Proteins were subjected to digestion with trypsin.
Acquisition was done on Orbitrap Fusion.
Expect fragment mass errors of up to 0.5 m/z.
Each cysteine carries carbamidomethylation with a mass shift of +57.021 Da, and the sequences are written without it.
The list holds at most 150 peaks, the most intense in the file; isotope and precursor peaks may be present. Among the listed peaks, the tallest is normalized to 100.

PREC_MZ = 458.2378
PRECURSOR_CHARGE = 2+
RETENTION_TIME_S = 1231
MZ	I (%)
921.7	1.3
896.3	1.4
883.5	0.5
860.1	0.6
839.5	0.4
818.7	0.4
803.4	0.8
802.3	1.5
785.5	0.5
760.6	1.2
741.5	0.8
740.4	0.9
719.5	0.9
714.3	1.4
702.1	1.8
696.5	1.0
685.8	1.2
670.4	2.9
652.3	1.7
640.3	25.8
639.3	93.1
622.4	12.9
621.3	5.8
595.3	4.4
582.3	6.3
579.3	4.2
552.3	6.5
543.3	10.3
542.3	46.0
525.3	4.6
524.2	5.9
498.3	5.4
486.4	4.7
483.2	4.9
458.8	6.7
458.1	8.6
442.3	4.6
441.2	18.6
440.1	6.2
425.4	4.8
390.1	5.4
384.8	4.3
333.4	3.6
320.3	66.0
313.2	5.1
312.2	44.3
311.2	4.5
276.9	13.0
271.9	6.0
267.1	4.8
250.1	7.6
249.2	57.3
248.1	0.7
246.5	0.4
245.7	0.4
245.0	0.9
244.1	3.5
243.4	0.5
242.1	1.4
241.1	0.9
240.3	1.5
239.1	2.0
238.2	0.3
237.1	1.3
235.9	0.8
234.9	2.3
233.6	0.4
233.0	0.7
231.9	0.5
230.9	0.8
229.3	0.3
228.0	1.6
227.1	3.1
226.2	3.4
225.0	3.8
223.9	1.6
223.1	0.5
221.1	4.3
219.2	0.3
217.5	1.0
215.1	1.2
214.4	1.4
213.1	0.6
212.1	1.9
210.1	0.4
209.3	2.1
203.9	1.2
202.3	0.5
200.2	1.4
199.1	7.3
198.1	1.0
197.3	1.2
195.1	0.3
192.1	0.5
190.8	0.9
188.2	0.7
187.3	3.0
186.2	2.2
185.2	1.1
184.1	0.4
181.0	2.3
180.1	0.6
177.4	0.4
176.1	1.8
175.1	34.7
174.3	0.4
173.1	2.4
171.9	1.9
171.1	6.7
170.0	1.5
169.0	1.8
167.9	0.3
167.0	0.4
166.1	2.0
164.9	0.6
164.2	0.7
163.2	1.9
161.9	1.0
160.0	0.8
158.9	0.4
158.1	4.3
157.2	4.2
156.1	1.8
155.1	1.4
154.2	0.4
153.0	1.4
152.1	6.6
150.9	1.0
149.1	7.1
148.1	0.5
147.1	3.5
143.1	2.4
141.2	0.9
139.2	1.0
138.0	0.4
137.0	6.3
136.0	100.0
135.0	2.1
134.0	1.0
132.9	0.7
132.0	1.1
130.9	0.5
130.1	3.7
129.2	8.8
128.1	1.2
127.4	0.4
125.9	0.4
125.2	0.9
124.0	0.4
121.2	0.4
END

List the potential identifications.
LYPTEHR
Estimated confidence: 99%
Lower-ranked matches: n/a

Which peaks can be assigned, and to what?
* 136.0 = immonium Y
* 639.3 = y5
* 320.3 = y5^2
* 249.2 = a2
* 542.3 = y4
* 312.2 = y2
* 175.1 = y1
* 640.3 = y5 13C
* 441.2 = y3
* 622.4 = y5-NH3
* 543.3 = y4 13C
* 524.2 = y4-H2O
* 621.3 = y5-H2O
* 442.3 = y3 13C
* 158.1 = y1-NH3
* 157.2 = y1-H2O

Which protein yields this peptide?
UDP-N-acetylglucosamine 1-carboxyvinyltransferase (murA, I7FIQ1), residues 222 to 228.

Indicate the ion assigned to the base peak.
The peak at m/z 136.0 comes from immonium Y, that is, the immonium ion of tyrosine.